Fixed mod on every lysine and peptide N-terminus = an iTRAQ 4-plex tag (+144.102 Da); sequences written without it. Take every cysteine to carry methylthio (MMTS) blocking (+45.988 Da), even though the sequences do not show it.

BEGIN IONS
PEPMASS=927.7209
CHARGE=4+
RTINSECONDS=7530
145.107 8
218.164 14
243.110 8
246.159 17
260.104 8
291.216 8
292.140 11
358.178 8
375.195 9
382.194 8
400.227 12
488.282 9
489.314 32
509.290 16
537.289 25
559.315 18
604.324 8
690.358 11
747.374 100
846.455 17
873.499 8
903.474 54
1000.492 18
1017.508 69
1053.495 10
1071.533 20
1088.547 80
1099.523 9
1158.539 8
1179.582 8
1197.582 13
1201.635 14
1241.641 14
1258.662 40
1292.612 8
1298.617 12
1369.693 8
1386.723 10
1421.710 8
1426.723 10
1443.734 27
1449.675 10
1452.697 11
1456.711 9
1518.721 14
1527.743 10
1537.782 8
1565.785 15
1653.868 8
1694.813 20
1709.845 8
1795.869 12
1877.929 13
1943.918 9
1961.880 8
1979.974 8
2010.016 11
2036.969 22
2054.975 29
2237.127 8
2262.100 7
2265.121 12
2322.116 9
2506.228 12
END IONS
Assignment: TPGHPEYRDTPGIETTTGPLGQGLANGVGMALAER [0.99]
Calculated monoisotopic mass: 3706.8495 Da
Precursor error: +1.3 ppm
Intensity explained: 79%
Backbone bonds with an ion: 25 of 34
Organism: Acidithiobacillus ferrooxidans
Stretches of unproven order: P2-G3, Y7-D9, P11-G12, T16-G18, P19-L20, A33-R35
Fragment annotation:
747.374 → y7
1088.547 → y11
1017.508 → y10
903.474 → y9
1258.662 → y13
2054.975 → b18
1443.734 → y15
537.289 → b4
2036.969 → b18-H2O
1071.533 → y11-NH3
1694.813 → b14
1000.492 → y10-NH3
559.315 → y5
846.455 → y8
246.159 → b1
1565.785 → b13
1241.641 → y13-NH3
1201.635 → y12
218.164 → a1
1197.582 → b9
2265.121 → b20
1795.869 → b15
400.227 → b3
1298.617 → b10
690.358 → y6
292.140 → PGH internal
1452.697 → b12
1426.723 → y15-NH3
1386.723 → y14
488.282 → y4
375.195 → y3
2322.116 → b21
1179.582 → b9-H2O
1979.974 → b17-H2O
243.110 → GQG internal
1369.693 → y14-NH3
1653.868 → y17
2237.127 → a20
145.107 → cleaved tag
1537.782 → y30++
358.178 → y3-NH3
382.194 → b6++
260.104 → GMA internal

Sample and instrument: Species of origin: Acidithiobacillus ferrooxidans ATCC 53993. Conditions of this sample: strain: ATCC 53993; material: cells; itraq mix: control (114), adapted to 100 mM CdSO4 (115), 60 min shock in 75 mM CdSO4 (116). The protease here was trypsin. Mass spectrometer used: TripleTOF 5600.